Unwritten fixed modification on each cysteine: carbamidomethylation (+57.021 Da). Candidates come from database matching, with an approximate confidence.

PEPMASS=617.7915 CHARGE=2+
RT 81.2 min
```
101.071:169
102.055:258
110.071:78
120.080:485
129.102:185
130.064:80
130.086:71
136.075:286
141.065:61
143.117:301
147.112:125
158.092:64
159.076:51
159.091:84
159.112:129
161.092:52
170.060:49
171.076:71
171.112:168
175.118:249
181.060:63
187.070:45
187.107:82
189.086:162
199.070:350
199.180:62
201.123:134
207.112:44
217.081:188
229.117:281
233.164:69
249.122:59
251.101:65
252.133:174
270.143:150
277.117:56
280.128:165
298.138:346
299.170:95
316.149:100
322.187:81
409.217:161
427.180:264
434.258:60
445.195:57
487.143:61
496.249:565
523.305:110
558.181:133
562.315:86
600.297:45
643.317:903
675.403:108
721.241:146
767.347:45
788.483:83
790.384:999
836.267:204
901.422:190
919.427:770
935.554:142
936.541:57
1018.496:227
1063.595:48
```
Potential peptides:
- ESVEFFSSFR [99%]
Theoretical neutral mass: 1233.5666 Da | Mass error: +1.5 ppm | Bond coverage: 8 of 9 | Measured neutral mass: 1233.568 Da | Stretches of unproven order: E1-S2
What each peak is: 175.118 is y1, 322.187 is y2, 409.217 is y3, 496.249 is y4, 643.317 is y5, 790.384 is y6, 919.427 is y7, 1018.496 is y8, 217.081 is b2, 316.149 is b3, 445.195 is b4, 158.092 is y1-NH3, 901.422 is y7-H2O, 199.070 is b2-H2O, 298.138 is b3-H2O, 427.180 is b4-H2O, 102.055 is a1, 189.086 is a2, 159.112 is int SV-CO, 187.107 is int SV, 201.123 is int VE-CO, 229.117 is int VE, 249.122 is int EF-CO, 277.117 is int EF, 120.080 is Imm-F

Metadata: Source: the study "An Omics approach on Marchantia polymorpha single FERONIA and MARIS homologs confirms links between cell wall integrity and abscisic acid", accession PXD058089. Sample source (organism): Marchantia polymorpha. The sample: run type: fraction series; material: thallus with rhizoids; pooled conditions: Tak-1, Tak-2, Mpfer-1, Mpmri-1; extract: strong cation exchange fractionation; fraction: SCX fraction 8. enzyme=trypsin. Setup: Q Exactive Plus, HCD.